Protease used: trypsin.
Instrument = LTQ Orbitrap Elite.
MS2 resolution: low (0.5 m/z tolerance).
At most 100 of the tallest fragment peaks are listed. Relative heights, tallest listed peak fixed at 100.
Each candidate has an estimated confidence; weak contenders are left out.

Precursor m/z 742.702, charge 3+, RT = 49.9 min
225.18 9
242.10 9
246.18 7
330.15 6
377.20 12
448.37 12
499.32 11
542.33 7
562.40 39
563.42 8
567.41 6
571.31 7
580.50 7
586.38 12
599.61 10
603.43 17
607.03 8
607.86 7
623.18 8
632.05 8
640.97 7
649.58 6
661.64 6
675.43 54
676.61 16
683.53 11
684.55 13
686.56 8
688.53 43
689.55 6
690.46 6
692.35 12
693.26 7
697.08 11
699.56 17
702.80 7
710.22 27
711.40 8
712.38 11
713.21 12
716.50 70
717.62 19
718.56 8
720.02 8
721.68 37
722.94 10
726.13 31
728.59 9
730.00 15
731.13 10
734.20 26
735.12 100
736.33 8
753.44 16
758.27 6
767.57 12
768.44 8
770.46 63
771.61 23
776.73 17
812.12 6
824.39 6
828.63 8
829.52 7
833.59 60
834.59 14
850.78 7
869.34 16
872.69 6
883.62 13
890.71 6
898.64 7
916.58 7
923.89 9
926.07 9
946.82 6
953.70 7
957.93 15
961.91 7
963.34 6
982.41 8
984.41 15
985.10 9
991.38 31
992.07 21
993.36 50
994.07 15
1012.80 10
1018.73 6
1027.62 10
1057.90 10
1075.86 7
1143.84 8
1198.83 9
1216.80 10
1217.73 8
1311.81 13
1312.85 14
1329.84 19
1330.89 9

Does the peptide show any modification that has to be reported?
No, there is none to report.

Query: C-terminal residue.
R (arginine).

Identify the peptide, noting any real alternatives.
LQAEELKAEMSYSALNAMAR (99%)

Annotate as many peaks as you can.
246.18  y2
377.20  y3
448.37  y4
562.40  y5
675.43  y6
833.59  y8
542.33  y10^2+
828.63  y15^2+
957.93  y17^2+
993.36  y18^2+
242.10  b2
571.31  b5
684.55  b6
883.62  b8
1012.80  b9
1143.84  b10
776.73  b14^2+
991.38  b18^2+
607.03  b11-18^2+
688.53  b12-18^2+
767.57  b14-18^2+
916.58  b17-18^2+
563.42  y5 13C
676.61  y6 13C
834.59  y8 13C

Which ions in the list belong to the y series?
y2, y3, y4, y5, y6, y8, y10, y15, y17 and y18.

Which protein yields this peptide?
Kinetoplast polyadenylation/uridylation factor 1 (10C8.390, Q587F7), residues 914 to 933.